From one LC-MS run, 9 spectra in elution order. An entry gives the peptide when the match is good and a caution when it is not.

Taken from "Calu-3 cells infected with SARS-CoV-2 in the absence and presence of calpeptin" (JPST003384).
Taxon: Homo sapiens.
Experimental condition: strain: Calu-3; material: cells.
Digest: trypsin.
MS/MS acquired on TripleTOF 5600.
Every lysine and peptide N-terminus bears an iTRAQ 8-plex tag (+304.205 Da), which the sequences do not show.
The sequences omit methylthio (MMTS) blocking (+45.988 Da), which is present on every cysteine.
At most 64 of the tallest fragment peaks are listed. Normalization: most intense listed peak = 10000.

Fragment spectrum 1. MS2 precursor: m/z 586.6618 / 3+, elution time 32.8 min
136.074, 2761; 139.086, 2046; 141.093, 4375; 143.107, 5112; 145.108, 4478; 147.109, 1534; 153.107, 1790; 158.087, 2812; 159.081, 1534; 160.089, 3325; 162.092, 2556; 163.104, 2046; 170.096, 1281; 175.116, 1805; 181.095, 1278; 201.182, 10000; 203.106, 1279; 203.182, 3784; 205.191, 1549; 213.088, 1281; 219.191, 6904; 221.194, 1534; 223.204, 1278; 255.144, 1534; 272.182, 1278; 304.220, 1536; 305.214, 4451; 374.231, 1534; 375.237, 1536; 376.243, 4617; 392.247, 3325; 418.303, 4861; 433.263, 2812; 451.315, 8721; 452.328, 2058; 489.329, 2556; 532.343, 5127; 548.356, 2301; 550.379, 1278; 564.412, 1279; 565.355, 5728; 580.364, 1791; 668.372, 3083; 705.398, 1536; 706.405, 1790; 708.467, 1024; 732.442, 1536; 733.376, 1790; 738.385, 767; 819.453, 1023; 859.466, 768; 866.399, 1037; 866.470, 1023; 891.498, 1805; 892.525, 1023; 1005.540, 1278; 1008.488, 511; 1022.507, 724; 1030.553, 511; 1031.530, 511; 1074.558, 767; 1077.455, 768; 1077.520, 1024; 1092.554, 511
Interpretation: unknown

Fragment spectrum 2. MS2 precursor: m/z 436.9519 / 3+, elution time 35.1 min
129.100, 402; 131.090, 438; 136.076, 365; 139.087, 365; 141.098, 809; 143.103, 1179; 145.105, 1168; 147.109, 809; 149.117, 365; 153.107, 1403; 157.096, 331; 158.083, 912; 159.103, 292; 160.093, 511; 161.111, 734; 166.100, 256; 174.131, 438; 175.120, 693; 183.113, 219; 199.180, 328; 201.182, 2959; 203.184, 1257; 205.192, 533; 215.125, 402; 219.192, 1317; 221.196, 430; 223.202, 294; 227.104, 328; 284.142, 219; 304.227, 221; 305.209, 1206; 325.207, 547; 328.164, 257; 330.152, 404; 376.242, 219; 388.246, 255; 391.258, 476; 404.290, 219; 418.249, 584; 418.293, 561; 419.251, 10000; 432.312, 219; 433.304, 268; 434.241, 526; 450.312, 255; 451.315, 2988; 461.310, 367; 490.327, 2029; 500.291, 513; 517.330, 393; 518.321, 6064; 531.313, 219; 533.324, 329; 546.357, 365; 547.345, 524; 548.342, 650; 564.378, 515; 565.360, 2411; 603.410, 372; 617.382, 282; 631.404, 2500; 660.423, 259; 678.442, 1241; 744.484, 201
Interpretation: no peptide assigned

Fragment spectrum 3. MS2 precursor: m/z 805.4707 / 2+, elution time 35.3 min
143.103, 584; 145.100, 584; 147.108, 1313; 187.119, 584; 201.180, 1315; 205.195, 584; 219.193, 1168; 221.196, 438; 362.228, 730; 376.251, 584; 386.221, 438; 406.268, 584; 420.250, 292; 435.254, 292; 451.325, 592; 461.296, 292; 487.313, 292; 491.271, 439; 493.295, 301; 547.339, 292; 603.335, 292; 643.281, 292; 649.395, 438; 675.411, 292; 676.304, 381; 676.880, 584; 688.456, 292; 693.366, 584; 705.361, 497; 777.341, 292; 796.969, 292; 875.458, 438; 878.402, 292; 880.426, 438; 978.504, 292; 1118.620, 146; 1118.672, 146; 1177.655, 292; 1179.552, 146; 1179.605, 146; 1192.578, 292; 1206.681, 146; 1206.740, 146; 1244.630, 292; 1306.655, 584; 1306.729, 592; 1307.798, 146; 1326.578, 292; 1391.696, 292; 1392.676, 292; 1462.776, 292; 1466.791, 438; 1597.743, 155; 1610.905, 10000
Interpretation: GEIANQLEK
Assignment confidence: outside chance
Annotated peaks:
143.103, 584 = n/a; 145.100, 584 = n/a; 147.108, 1313 = n/a; 187.119, 584 = n/a; 201.180, 1315 = n/a; 205.195, 584 = n/a; 219.193, 1168 = n/a; 221.196, 438 = n/a; 362.228, 730 = b1; 376.251, 584 = n/a; 386.221, 438 = n/a; 406.268, 584 = n/a; 420.250, 292 = n/a; 435.254, 292 = n/a; 451.325, 592 = y1; 461.296, 292 = n/a; 487.313, 292 = n/a; 491.271, 439 = b2; 493.295, 301 = n/a; 547.339, 292 = n/a; 603.335, 292 = n/a; 643.281, 292 = n/a; 649.395, 438 = n/a; 675.411, 292 = b4; 676.304, 381 = n/a; 676.880, 584 = n/a; 688.456, 292 = n/a; 693.366, 584 = n/a; 705.361, 497 = n/a; 777.341, 292 = n/a; 796.969, 292 = parent-17(2+); 875.458, 438 = n/a; 878.402, 292 = n/a; 880.426, 438 = n/a; 978.504, 292 = n/a; 1118.620, 146 = n/a; 1118.672, 146 = n/a; 1177.655, 292 = n/a; 1179.552, 146 = n/a; 1179.605, 146 = n/a; 1192.578, 292 = n/a; 1206.681, 146 = n/a; 1206.740, 146 = n/a; 1244.630, 292 = n/a; 1306.655, 584 = n/a; 1306.729, 592 = n/a; 1307.798, 146 = n/a; 1326.578, 292 = n/a; 1391.696, 292 = n/a; 1392.676, 292 = n/a; 1462.776, 292 = n/a; 1466.791, 438 = n/a; 1597.743, 155 = n/a; 1610.905, 10000 = n/a

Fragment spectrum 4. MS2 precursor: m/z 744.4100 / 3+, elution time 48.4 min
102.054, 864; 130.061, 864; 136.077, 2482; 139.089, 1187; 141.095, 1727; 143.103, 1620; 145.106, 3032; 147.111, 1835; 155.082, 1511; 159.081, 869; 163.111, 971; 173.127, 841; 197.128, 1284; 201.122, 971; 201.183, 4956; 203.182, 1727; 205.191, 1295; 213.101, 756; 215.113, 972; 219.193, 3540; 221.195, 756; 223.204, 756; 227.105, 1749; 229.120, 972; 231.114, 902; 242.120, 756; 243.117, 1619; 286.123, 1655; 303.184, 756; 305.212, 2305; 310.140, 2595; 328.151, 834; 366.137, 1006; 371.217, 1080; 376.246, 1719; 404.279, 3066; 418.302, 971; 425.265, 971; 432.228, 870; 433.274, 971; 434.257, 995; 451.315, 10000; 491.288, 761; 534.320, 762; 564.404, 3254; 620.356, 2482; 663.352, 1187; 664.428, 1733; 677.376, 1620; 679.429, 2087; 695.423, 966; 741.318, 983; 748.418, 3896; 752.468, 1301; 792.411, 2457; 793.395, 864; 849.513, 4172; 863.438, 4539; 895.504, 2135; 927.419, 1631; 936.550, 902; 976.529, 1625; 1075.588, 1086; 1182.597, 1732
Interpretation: unidentified

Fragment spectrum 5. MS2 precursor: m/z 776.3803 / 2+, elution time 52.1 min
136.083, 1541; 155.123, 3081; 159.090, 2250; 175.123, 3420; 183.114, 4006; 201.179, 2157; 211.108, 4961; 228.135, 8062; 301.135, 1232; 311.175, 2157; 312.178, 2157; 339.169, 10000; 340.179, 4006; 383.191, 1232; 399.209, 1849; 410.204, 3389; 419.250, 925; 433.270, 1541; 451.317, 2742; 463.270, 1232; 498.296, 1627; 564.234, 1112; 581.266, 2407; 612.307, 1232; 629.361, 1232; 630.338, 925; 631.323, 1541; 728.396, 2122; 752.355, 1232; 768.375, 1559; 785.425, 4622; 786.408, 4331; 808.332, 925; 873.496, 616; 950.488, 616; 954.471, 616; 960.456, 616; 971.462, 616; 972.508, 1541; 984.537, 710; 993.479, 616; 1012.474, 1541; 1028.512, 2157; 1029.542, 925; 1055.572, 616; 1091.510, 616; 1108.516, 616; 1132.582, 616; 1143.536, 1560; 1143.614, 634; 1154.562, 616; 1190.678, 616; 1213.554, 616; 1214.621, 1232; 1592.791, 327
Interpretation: no peptide assigned

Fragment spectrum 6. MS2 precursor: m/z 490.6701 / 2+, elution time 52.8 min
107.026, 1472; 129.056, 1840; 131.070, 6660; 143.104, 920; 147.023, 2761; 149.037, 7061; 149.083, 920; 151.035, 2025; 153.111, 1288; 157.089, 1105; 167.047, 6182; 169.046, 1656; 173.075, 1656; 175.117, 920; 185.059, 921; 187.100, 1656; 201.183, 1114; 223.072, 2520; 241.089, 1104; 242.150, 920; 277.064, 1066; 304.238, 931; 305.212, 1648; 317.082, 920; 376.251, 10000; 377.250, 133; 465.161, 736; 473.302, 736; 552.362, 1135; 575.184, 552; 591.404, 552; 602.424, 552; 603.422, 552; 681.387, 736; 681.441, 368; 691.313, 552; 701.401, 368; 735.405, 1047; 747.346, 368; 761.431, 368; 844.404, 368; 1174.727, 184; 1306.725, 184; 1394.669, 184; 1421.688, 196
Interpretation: no confident match

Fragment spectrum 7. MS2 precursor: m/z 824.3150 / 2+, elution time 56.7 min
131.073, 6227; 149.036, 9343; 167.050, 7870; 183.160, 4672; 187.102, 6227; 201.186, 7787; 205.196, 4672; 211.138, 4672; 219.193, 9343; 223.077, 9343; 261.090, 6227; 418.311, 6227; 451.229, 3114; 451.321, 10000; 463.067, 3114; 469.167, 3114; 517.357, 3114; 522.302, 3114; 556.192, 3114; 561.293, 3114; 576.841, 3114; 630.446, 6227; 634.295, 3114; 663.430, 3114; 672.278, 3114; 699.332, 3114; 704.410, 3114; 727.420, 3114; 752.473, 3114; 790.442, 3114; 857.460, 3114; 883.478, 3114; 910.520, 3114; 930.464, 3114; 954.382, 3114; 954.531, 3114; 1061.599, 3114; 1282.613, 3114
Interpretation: no peptide assigned

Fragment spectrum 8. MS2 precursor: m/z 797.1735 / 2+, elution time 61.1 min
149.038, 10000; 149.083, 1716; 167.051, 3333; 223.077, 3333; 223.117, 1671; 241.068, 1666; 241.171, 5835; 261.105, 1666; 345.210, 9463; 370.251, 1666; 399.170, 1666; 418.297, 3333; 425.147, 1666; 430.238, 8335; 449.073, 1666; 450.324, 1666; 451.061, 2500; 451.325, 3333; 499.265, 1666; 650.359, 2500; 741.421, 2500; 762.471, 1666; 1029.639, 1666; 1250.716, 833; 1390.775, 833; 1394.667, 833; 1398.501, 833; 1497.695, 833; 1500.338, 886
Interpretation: unassigned

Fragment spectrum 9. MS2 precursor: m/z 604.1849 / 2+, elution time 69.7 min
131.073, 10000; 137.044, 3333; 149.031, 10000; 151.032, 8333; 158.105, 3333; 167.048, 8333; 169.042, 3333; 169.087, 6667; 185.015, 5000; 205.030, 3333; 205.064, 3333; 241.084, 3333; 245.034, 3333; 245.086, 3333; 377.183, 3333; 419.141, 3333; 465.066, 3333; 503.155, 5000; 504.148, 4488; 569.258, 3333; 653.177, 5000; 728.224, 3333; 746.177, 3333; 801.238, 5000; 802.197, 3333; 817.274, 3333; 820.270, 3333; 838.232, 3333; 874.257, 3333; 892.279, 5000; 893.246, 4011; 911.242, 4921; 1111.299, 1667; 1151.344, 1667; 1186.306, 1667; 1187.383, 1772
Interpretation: none found